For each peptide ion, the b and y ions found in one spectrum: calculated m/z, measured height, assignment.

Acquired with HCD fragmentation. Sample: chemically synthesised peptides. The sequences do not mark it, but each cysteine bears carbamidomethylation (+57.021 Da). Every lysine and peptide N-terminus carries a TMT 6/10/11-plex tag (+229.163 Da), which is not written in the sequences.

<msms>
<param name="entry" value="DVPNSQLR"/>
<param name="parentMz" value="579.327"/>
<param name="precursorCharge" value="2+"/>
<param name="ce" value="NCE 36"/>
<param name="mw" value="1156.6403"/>
<mz>175.119 288.203 345.197 357.698 444.266 503.294 541.318 617.337 655.361 714.389 742.393 813.458 870.452 983.536</mz>
<intensity>0.57 0.06 0.82 0.05 0.77 0.04 0.03 0.04 0.30 0.76 0.19 1.00 0.37 0.17</intensity>
<label>"y1" "y2" "b1" "y6++" "b2" "y4" "b3" "y5" "b4" "y6" "b5" "y7" "b6" "b7"</label>
</msms>

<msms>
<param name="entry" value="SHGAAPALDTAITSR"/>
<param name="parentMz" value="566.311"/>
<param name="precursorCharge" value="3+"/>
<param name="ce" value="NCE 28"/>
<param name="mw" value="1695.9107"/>
<mz>175.119 227.634 256.145 262.151 291.664 317.202 324.687 327.182 363.199 375.708 411.227 454.261 467.769 476.283 511.283 522.788 525.282 547.320 558.306 575.806 582.320 611.325 648.367 653.357 667.867 763.394 821.447 876.479 934.531 947.516 1044.568 1049.558 1115.605</mz>
<intensity>0.04 0.03 0.22 0.03 0.60 0.01 0.01 0.82 0.13 0.24 0.70 0.08 0.12 0.24 0.05 0.71 0.26 0.25 0.09 0.09 0.31 0.03 0.39 1.00 0.01 0.55 0.08 0.32 0.02 0.21 0.31 0.02 0.02</intensity>
<label>"y1" "b2++" "b3++" "y2" "b4++" "b1" "y6++" "b5++" "y3" "b6++" "b7++" "b2" "b8++" "y4" "b3" "y10++" "b9++" "y5" "y11++" "b10++" "b4" "b11++" "y6" "b5" "b12++" "y7" "b7" "y8" "b8" "y9" "y10" "b9" "y11"</label>
</msms>

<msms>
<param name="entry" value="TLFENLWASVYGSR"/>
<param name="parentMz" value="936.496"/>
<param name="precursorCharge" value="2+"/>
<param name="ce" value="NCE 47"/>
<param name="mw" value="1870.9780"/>
<mz>175.119 262.151 319.172 331.218 444.302 482.236 581.304 591.370 668.336 720.413 739.373 834.456 925.453 947.540 1038.537 1152.580</mz>
<intensity>0.50 0.08 0.13 1.00 0.58 0.14 0.06 0.38 0.10 0.37 0.09 0.61 0.08 0.20 0.03 0.04</intensity>
<label>"y1" "y2" "y3" "b1" "b2" "y4" "y5" "b3" "y6" "b4" "y7" "b5" "y8" "b6" "y9" "y10"</label>
</msms>

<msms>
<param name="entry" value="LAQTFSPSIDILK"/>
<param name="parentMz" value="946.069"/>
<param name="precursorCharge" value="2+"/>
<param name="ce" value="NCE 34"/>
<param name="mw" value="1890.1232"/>
<mz>343.254 376.276 414.291 489.360 542.350 602.444 643.398 717.471 790.466 830.555 877.498 917.587 1014.640 1061.583 1101.672 1174.667 1248.740 1289.694 1349.788 1402.778 1477.846 1515.862 1548.883</mz>
<intensity>0.76 0.94 0.67 0.56 0.78 1.00 0.60 0.34 0.60 0.09 0.88 0.10 0.96 0.11 0.52 0.12 0.32 0.39 0.22 0.11 0.10 0.09 0.11</intensity>
<label>"b1" "y1" "b2" "y2" "b3" "y3" "b4" "y4" "b5" "y5" "b6" "y6" "y7" "b8" "y8" "b9" "y9" "b10" "y10" "b11" "y11" "b12" "y12"</label>
</msms>

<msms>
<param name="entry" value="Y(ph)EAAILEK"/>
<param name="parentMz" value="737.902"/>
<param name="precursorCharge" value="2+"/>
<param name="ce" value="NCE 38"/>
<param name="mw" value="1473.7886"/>
<mz>376.276 473.200 505.318 602.242 618.402 673.280 731.486 744.317 802.524 857.401 873.561 970.485 1002.603 1099.527</mz>
<intensity>1.00 0.19 0.20 0.18 0.31 0.20 0.13 0.32 0.14 0.32 0.10 0.14 0.09 0.14</intensity>
<label>"y1" "b1" "y2" "b2" "y3" "b3" "y4" "b4" "y5" "b5" "y6" "b6" "y7" "b7"</label>
</msms>

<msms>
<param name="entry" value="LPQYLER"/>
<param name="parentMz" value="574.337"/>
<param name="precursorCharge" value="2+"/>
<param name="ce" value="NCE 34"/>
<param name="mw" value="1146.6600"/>
<mz>175.119 304.162 343.254 403.214 417.246 440.307 568.366 580.309 708.367 731.429 805.420 844.513 973.556</mz>
<intensity>0.59 0.03 0.93 0.07 0.02 0.02 0.30 0.05 0.03 0.27 1.00 0.12 0.18</intensity>
<label>"y1" "y2" "b1" "y6++" "y3" "b2" "b3" "y4" "y5" "b4" "y6" "b5" "b6"</label>
</msms>